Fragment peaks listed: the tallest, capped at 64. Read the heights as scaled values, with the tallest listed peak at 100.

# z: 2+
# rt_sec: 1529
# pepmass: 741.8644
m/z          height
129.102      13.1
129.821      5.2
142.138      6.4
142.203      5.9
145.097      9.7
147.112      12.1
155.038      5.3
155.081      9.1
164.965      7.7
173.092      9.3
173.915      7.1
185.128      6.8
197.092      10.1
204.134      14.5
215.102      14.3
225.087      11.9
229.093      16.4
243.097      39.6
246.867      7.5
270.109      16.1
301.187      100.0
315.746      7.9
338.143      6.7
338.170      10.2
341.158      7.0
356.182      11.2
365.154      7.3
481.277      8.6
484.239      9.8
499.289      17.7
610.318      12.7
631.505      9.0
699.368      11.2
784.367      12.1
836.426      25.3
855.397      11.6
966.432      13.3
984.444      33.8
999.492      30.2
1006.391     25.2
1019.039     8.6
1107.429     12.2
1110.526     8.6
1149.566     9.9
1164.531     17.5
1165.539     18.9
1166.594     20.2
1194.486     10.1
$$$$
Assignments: [(129.102, "y1-18"), (147.112, "y1"), (155.081, "int(PG)"), (185.128, "int(AL)"), (204.134, "y2"), (215.102, "a2"), (225.087, "b2-18"), (243.097, "b2"), (301.187, "y3"), (338.143, "int(HAE)"), (338.170, "b3-18"), (356.182, "b3"), (481.277, "y5-18"), (484.239, "b4"), (499.289, "y5"), (610.318, "y6-18"), (699.368, "y7"), (784.367, "b6"), (836.426, "y8"), (855.397, "b7"), (966.432, "b8-18"), (984.444, "b8"), (999.492, "y9"), (1110.526, "y10-17"), (1164.531, "b10-18"), (1165.539, "b10-18+i")]
Putative peptide: [Acetyl]-EALQYHAEPTPGK (moderate, 80%)

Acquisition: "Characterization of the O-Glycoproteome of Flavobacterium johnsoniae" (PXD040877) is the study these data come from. Sample origin: Flavobacterium johnsoniae UW101. Conditions of this sample: strain: UW101; extract: SDS-PAGE gel bands, trypsin digest. The digestion used trypsin. Data acquired on Orbitrap Fusion Lumos.